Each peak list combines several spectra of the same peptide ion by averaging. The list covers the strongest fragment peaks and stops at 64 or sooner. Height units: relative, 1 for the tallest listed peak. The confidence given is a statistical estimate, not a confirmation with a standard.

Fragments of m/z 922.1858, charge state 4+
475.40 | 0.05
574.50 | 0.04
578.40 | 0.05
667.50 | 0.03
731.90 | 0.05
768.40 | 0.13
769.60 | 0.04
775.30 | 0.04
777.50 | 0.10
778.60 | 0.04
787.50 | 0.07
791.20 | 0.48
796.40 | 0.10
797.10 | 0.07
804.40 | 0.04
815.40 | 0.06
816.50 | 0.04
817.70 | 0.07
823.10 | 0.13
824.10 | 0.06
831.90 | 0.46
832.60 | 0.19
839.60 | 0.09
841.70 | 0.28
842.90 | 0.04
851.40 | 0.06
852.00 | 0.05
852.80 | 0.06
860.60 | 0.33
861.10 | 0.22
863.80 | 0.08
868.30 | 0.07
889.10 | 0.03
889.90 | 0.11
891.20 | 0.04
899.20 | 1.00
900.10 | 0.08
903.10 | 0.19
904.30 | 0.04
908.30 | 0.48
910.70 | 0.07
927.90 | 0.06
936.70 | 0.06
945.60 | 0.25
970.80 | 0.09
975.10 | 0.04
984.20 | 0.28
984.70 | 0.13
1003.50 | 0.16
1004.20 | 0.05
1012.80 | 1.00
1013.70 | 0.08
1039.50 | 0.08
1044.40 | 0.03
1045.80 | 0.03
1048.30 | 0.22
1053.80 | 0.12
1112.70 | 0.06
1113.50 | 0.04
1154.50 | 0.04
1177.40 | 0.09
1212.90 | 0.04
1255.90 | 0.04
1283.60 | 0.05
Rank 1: AQPHTEIPEGTTAEEAGIGDTPSLEDEAAGHVTQAR
Posterior probability: 99%
PTMs: none; Chemical formula: C153H241N45O61; Calculated monoisotopic mass: 3684.7140 Da; Matched intensity: 68%
Fragment annotation:
| m/z | ion |
|---|---|
| 475.40 | y4 |
| 574.50 | y5 |
| 768.40 | y7 |
| 769.60 | y7 M+1 |
| 777.50 | b7 |
| 778.60 | b7 M+1 |
| 791.20 | y15^2+ |
| 796.40 | b15^2+ |
| 831.90 | b16^2+ |
| 839.60 | y8 |
| 841.70 | y16^2+ |
| 860.60 | b17^2+ |
| 899.20 | y17^2+ |
| 908.30 | b18-H2O^2+ |
| 910.70 | y9 |
| 945.60 | b19^2+ |
| 970.80 | y29^3+ |
| 984.20 | y19^2+ |
| 1012.80 | y20^2+ |
| 1048.30 | y21^2+ |
| 1053.80 | b21^2+ |
| 1112.70 | y22^2+ |
| 1154.50 | y11 |
| 1177.40 | y23^2+ |
| 1212.90 | y24^2+ |
| 1283.60 | y12 |

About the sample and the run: Sample origin: Homo sapiens. Peptides were fragmented with CID. Fragment tolerance: 0.5 m/z.